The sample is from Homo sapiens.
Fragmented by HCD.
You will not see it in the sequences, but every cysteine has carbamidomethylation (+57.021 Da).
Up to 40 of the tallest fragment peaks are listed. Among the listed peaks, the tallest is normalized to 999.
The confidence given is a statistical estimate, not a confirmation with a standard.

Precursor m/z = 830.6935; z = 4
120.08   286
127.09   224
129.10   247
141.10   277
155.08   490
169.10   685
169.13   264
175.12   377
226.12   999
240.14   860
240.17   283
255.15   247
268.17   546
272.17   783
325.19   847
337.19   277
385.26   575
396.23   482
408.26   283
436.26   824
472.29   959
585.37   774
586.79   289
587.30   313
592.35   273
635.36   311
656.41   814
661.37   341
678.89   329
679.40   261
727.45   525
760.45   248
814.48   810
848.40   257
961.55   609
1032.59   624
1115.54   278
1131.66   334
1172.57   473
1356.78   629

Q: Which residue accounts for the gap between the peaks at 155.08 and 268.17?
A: The distance between the peaks is 113.09, which fits the residue mass of leucine or isoleucine (L/I), 113.08.

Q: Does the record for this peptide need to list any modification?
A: Negative.

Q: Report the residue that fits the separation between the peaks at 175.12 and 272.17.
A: Measured gap 97.05 versus residue mass 97.05: a match to proline (P).

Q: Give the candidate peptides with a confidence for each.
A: GPIGPPGPQGEQGVEGAPAAPVPQVAFSAALSLPR
Probability: 99%

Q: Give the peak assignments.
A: {"y1": 175.12, "y2": 272.17, "y3": 385.26, "y4": 472.29, "y5": 585.37, "y6": 656.41, "y7": 727.45, "y8": 814.48, "y9": 961.55, "y10": 1032.59, "y11": 1131.66, "y13": 1356.78, "y13^2": 678.89, "b2": 155.08, "b3": 268.17, "b4": 325.19, "b13": 1172.57, "y2-NH3": 255.15, "a2": 127.09, "a3": 240.17, "AP-CO internal": 141.10, "AP internal": 169.10, "PQ internal": 226.12, "APA internal": 240.14, "PAAP internal": 337.19, "PQVA internal": 396.23, "PAAPV internal": 436.26, "PVPQVA internal": 592.35, "F immonium": 120.08}

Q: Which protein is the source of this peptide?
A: EMILIN-1 (EMILIN1, Q9Y6C2), residues 847 to 881.